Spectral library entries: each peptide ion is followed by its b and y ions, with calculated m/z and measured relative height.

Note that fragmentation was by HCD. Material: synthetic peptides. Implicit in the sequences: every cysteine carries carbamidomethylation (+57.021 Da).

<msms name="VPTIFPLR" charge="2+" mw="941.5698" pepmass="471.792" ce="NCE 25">
<Mz>175.12 197.13 266.67 288.20 298.18 323.21 373.73 385.26 411.26 422.26 532.32 558.33 645.41 655.38 746.46 768.47 843.51</Mz>
<RelativeIntensity>1 11 1 1 3 1 1 7 2 100 20 1 10 1 19 1 5</RelativeIntensity>
<ion>"y(1)" "b(2)" "y(4)^2" "y(2)" "b(3)" "y(5)^2" "y(6)^2" "y(3)" "b(4)" "y(7)^2" "y(4)" "b(5)" "y(5)" "b(6)" "y(6)" "b(7)" "y(7)"</ion>
</msms>

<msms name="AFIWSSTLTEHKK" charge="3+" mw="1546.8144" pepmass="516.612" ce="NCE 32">
<Mz>147.11 219.11 275.21 321.68 332.20 378.22 412.27 428.75 472.26 515.78 518.28 541.31 605.31 608.82 642.36 665.36 738.90 755.44 856.49 943.52 1030.55 1216.63</Mz>
<RelativeIntensity>12 88 11 2 9 3 21 7 17 58 3 10 1 100 32 39 4 18 18 39 84 10</RelativeIntensity>
<ion>"y(1)" "b(2)" "y(2)" "y(5)^2" "b(3)" "y(6)^2" "y(3)" "y(7)^2" "y(8)^2" "y(9)^2" "b(4)" "y(4)" "b(5)" "y(10)^2" "y(5)" "y(11)^2" "y(12)^2" "y(6)" "y(7)" "y(8)" "y(9)" "y(10)"</ion>
</msms>

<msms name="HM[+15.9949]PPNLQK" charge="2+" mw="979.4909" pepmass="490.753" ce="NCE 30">
<Mz>147.11 275.17 285.10 297.13 353.67 388.26 593.25 599.35 696.40 706.33 843.44</Mz>
<RelativeIntensity>22 2 44 4 7 3 16 4 100 9 9</RelativeIntensity>
<ion>"y(1)" "y(2)" "b(2)" "b(5)^2" "b(6)^2" "y(3)" "b(5)" "y(5)" "y(6)" "b(6)" "y(7)"</ion>
</msms>

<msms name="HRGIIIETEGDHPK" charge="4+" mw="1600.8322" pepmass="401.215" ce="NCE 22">
<Mz>147.11 147.59 191.12 232.64 244.17 277.14 289.18 307.52 341.66 342.50 345.72 381.22 410.25 453.57 456.71 460.77 464.27 485.92 496.25 513.25 525.29 553.27 553.80 577.36 611.31 682.32 690.44 783.36 819.48 912.41</Mz>
<RelativeIntensity>1 1 8 3 27 23 26 1 5 3 45 8 95 16 4 58 11 1 8 8 7 100 1 29 11 27 11 10 6 2</RelativeIntensity>
<ion>"y(1)" "b(2)^2" "y(3)^2" "b(4)^2" "y(2)" "y(5)^2" "b(5)^2" "b(8)^3" "y(6)^2" "y(9)^3" "b(6)^2" "y(3)" "b(7)^2" "b(12)^3" "y(8)^2" "b(8)^2" "b(4)" "b(13)^3" "y(4)" "y(9)^2" "b(9)^2" "y(5)" "b(10)^2" "b(5)" "b(11)^2" "y(6)" "b(6)" "y(7)" "b(7)" "y(8)"</ion>
</msms>

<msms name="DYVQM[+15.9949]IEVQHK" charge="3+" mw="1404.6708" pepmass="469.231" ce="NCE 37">
<Mz>147.11 279.10 284.17 378.17 412.23 511.30 640.34 753.43 900.46</Mz>
<RelativeIntensity>85 57 100 16 28 56 76 57 31</RelativeIntensity>
<ion>"y(1)" "b(2)" "y(2)" "b(3)" "y(3)" "y(4)" "y(5)" "y(6)" "y(7)"</ion>
</msms>

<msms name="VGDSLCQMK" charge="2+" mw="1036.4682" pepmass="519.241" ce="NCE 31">
<Mz>147.11 157.10 272.12 278.15 359.16 383.68 406.21 472.24 566.24 679.33 766.36 881.39 938.41</Mz>
<RelativeIntensity>10 19 10 5 3 1 6 1 28 16 31 39 100</RelativeIntensity>
<ion>"y(1)" "b(2)" "b(3)" "y(2)" "b(4)" "y(6)^2" "y(3)" "b(5)" "y(4)" "y(5)" "y(6)" "y(7)" "y(8)"</ion>
</msms>